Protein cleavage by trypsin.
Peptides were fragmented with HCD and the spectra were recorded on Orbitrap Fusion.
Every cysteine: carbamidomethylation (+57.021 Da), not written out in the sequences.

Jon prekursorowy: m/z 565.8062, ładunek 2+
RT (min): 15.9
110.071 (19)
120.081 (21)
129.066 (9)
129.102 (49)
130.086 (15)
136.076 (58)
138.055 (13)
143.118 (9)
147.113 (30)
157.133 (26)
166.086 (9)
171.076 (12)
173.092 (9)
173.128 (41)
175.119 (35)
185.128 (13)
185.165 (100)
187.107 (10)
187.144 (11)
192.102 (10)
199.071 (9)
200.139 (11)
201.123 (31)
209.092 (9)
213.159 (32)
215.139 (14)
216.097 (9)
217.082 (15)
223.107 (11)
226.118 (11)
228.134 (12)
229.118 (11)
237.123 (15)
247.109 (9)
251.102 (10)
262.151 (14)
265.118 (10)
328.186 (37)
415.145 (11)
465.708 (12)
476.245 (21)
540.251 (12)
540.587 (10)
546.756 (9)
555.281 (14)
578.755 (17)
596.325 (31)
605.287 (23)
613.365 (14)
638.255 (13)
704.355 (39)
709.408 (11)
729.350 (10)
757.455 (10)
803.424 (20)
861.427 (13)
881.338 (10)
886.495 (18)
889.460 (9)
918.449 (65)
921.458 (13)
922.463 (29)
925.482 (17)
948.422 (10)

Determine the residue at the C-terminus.
Lysine, K.

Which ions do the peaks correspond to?
  147.113 y1 +K
  476.245 y4 +SQN
  605.287 y5 +E
  704.355 y6 +V
  803.424 y7 +V
  918.449 y8 +D
  213.159 b2 +VI
  328.186 b3 +D
  129.102 y1-H2O
  130.086 y1-NH3
  185.165 a2

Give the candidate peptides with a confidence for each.
VIDVVESQNK
Probability: 99%
Not ruled out: nothing close

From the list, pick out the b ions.
b2 and b3.

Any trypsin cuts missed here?
No missed cleavages.

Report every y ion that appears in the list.
y1, y4, y5, y6, y7 and y8.